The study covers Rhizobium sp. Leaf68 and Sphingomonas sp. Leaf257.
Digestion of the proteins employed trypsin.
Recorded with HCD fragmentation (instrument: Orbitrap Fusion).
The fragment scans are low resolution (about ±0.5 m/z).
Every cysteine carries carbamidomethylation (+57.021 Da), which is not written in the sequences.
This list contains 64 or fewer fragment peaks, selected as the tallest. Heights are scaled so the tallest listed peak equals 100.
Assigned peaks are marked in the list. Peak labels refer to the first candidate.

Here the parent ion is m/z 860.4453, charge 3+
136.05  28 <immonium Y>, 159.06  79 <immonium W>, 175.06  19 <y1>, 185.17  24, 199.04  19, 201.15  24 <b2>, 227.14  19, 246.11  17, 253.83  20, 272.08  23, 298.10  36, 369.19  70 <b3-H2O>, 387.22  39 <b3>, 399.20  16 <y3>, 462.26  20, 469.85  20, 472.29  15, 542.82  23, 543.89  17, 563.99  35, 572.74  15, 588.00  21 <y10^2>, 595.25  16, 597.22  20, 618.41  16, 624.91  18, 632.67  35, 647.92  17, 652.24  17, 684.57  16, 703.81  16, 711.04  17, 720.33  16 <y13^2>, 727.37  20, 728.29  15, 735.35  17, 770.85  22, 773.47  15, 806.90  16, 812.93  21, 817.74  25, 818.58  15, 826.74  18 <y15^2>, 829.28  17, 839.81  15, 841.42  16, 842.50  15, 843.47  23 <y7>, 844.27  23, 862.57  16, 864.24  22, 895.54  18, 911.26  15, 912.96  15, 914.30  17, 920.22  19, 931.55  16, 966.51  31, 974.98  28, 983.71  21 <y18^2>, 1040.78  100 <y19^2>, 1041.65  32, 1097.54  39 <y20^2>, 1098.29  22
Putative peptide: LSWINENAIVAGHPYAPYLASHR (prob. 99%)
Mods: none | Error: +2.3 ppm | Neutral mass: 2578.314 Da | Residues the ladder does not order: L1-S2, E6-A8, I9-V10, A11-H13, P14-A16, P17-A20, S21-H22